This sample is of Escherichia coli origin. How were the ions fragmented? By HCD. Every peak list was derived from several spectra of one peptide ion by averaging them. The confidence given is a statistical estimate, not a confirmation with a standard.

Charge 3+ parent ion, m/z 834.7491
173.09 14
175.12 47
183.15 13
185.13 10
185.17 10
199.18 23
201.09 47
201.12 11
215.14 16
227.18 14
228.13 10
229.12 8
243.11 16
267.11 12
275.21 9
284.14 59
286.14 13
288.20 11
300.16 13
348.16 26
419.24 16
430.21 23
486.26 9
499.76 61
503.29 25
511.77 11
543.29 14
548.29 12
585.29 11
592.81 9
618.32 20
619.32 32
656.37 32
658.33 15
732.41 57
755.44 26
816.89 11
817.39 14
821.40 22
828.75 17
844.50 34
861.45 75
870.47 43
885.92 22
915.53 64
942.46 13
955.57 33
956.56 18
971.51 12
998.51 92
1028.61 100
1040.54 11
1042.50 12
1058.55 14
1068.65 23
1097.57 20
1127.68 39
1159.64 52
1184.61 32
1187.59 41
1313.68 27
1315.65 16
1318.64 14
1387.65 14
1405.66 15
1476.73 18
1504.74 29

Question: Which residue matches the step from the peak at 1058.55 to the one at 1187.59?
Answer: gap=129.04; residue=glutamate (E); residue mass=129.04

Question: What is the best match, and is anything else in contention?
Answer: SRADLIVDTSEMSVHELAEMLR
Assignment confidence: 99%
Close rivals: -

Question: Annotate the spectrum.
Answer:
ion	m/z
int AE-CO	173.09
y1	175.12
int LA	185.13
int LI-CO	199.18
int AE	201.09
int DL-CO	201.12
int LI	227.18
int DL	229.12
int HE	267.11
y2	288.20
int ADL	300.16
y3	419.24
b4	430.21
b9²⁺	486.26
y8²⁺	499.76
b5	543.29
y4	548.29
b11-H2O²⁺	585.29
y10²⁺	592.81
y5	619.32
b6	656.37
y11²⁺	658.33
y6	732.41
b7	755.44
y14²⁺	816.89
y14²⁺ iso1	817.39
b15²⁺	821.40
precursor-H2O³⁺	828.75
y7	861.45
b8	870.47
b16²⁺	885.92
b17²⁺	942.46
b9	971.51
y8	998.51
b10-H2O	1040.54
b19²⁺	1042.50
b10	1058.55
y9	1097.57
y10	1184.61
b11	1187.59
y11	1315.65
b12	1318.64
b13-H2O	1387.65
b13	1405.66
a14	1476.73
b14	1504.74

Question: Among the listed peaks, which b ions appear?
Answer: b4, b5, b6, b7, b8, b9, b10, b11, b12, b13, b14, b15, b16, b17 and b19.